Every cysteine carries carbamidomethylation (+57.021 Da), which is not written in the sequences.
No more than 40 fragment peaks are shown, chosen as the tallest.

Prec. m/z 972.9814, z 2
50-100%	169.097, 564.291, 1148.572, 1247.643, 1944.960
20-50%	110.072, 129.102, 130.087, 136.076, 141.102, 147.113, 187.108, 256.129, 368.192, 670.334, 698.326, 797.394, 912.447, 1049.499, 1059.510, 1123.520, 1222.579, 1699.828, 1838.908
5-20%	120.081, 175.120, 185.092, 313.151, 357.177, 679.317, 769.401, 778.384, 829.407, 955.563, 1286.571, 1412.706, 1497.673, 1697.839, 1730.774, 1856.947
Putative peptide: LDQFGHVVEAAVDAW[Trp->Kynurenin]GAR
Confidence: 85%
Calculated mass: 1943.9490 Da
Precursor mass error: -0.4 ppm
Bond coverage: 9 of 17
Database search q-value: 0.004
Neutral mass: 1943.948 Da
Order not fixed by the main ion series: L1-Q3, F4-H6, E9-A11, A14-G16
Interpreted peaks:
- immonium H, 110.072
- immonium F, 120.081
- y1, 175.120
- b3, 357.177
- y5, 564.291
- a6, 670.334
- y6, 679.317
- b6, 698.326
- a7, 769.401
- y7, 778.384
- b7, 797.394
- y10, 1049.499
- y11, 1148.572
- y12, 1247.643
- b16, 1699.828
- parent, 1944.960

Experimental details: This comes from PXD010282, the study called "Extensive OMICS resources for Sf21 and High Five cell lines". The study's record names Spodoptera frugiperda and Trichoplusia ni. Sample details: strain: Sf21; material: cells; extract: tryptic peptides, high pH reversed-phase prefractionated; method: MaxQuant Andromeda peak list, HCD FTMS. Protease for the digest: trypsin. Processing: isotope clusters collapsed and converted to charge 1; other peaks left as measured.